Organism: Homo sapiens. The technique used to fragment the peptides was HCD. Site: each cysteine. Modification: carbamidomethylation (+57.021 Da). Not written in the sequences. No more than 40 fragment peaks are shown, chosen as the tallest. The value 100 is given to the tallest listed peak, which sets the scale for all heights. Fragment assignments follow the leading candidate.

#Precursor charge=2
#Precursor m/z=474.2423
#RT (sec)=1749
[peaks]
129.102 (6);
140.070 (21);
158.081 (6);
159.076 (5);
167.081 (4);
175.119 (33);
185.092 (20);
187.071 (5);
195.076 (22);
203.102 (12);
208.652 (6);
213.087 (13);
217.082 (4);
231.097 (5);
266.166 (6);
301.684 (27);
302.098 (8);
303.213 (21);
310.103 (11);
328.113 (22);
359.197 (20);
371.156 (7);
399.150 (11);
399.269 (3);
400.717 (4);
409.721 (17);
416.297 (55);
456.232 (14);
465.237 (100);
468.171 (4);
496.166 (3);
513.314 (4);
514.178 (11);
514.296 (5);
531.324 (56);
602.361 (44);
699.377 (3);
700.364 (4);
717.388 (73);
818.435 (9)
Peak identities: [(175.119, "y1 +R"), (303.213, "y2 +K"), (416.297, "y3 +L"), (531.324, "y4 +D"), (266.166, "y4^2+"), (602.361, "y5 +A"), (301.684, "y5^2+"), (717.388, "y6 +D"), (359.197, "y6^2+"), (818.435, "y7 +T"), (409.721, "y7^2+"), (231.097, "b2 +ET"), (399.269, "y3-NH3"), (513.314, "y4-H2O"), (514.296, "y4-NH3"), (699.377, "y6-H2O"), (700.364, "y6-NH3"), (400.717, "y7-H2O^2+"), (213.087, "b2-H2O"), (328.113, "b3-H2O"), (399.150, "b4-H2O"), (514.178, "b5-H2O"), (203.102, "a2"), (465.237, "parent-H2O^2+"), (159.076, "int DA-CO"), (187.071, "int DA"), (217.082, "int TD"), (302.098, "int DAD")]
Candidate sequences:
  ETDADLKR - 0.99
Mods: none
Monoisotopic mass: 946.4720 Da
Explained intensity: 83%
Cleavages seen: 7 of 7
Residues the ladder does not order: none